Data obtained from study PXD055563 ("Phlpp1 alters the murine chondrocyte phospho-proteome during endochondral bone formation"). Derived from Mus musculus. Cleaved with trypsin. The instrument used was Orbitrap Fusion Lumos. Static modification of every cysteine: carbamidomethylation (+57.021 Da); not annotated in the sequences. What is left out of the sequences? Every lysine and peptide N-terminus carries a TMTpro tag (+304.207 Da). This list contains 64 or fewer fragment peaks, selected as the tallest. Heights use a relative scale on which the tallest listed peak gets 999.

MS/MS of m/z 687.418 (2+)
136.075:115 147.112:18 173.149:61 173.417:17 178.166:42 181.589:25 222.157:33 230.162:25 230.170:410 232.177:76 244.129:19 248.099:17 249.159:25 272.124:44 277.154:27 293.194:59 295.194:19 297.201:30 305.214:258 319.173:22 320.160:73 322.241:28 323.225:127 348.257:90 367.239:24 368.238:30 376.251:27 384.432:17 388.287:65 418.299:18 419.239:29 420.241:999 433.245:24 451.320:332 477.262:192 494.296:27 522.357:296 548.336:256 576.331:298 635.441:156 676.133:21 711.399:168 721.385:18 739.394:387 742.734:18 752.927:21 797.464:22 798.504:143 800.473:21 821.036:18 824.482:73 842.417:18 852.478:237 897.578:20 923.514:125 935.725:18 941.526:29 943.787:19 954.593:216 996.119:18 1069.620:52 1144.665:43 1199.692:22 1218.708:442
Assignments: [(451.320, "y1"), (522.357, "y2"), (635.441, "y3"), (798.504, "y4"), (897.578, "y5"), (954.593, "y6"), (420.241, "b1"), (477.262, "b2"), (576.331, "b3"), (739.394, "b4"), (852.478, "b5"), (923.514, "b6"), (721.385, "b4-H2O"), (548.336, "a3"), (711.399, "a4"), (824.482, "a5"), (249.159, "int YL-CO"), (277.154, "int YL"), (320.160, "int GVY"), (433.245, "int GVYL"), (136.075, "imm Y"), (305.214, "cleaved tag")]
Candidates:
* N[+0.9840]GVYLAK (0.99)
Modifications: deamidation on N1
Calculated mass: 1372.8211 Da
Share of listed intensity explained: 67%
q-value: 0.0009
Order not fixed by the main ion series: none